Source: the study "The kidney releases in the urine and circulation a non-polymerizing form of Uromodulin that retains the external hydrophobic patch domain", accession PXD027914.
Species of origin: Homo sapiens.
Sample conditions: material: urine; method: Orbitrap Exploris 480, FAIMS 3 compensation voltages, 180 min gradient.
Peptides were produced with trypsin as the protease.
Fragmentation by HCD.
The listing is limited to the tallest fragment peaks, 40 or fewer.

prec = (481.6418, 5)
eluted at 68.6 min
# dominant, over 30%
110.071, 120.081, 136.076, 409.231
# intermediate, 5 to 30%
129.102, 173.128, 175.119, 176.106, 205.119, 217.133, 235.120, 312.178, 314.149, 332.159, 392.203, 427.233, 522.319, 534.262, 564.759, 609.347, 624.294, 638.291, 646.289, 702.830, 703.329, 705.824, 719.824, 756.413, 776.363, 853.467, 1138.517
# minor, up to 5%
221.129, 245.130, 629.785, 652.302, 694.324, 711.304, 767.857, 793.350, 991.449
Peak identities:
* 120.081 = immonium F
* 409.231 = y(3)
* 110.071 = immonium H
* 136.076 = immonium Y
* 175.119 = y(1)
* 205.119 = y(3)²⁺
* 638.291 = b(10)²⁺
* 609.347 = y(5)
* 719.824 = b(11)²⁺
* 776.363 = b(12)²⁺
* 312.178 = y(2)
* 756.413 = y(6)
* 217.133 = int. PF-CO
* 314.149 = int. PFS-H2O
* 1138.517 = b(9)
* 853.467 = y(7)
* 235.120 = int. PH
* 392.203 = y(3)-NH3
* 427.233 = y(7)²⁺
* 522.319 = y(4)
* 534.262 = b(4)
* 332.159 = int. PFS
* 711.304 = b(11)-NH3²⁺
* 221.129 = a(2)
* 245.130 = int. PF
* 767.857 = b(12)-NH3²⁺
Best hit: FTREPQDTYHYLPFSLPHR
Certainty: near certain
Elemental formula: C112H158N30O30
Monoisotopic mass: 2403.1760 Da
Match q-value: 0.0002
Protein: Clusterin (CLU, P10909)
Residues: 196-214
Taxon: Homo sapiens
Termini: one end was not made by the enzyme
Order not shown by the fragments: F1-E4, P5-Y9